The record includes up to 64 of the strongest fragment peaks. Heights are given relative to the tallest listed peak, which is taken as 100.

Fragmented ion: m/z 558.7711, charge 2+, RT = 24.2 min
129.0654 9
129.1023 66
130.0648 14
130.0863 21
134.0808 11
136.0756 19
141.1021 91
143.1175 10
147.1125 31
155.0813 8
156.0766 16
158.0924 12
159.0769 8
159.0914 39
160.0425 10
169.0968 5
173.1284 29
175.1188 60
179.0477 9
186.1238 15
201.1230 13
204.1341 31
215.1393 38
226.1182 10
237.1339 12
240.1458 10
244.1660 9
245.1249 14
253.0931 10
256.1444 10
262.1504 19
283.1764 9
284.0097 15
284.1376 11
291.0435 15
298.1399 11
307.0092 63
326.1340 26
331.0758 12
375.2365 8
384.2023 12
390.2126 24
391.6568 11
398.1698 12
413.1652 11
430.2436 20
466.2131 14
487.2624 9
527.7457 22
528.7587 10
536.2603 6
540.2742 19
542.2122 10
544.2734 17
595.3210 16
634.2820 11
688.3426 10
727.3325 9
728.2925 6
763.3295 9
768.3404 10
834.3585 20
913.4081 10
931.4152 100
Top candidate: K(+57.02)PAEDEWGK
Certainty: 65%
Other possibilities: (+57.02)-KPAEDEWGK 20%
Protein: Ferritin light chain (FTL, P02792); Position in protein: 84-92; Species: Homo sapiens
Assignments under the best match:
- y8, 931.4152
- y1-H2O, 129.1023
- imm(W), 159.0914
- y2, 204.1341
- y1, 147.1125
- y3, 390.2126
- y1-NH3, 130.0863
- y7, 834.3585
- y2-H2O, 186.1238
- y8++, 466.2131
- internal-PAED, 413.1652
- internal-PAE, 298.1399
- y5, 634.2820
- b7, 913.4081
- internal-PAEDE, 542.2122
- y6, 763.3295
- b2, 283.1764
- b6, 727.3325
- internal-PAEDEW, 728.2925

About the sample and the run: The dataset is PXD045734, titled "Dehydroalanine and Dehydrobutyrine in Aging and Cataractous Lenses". The specimen is from Homo sapiens. Conditions of this sample: material: lens fiber cells; extract: urea-insoluble fraction; lens region: outer nucleus. The digestion used trypsin. Instrument: Q Exactive, HCD.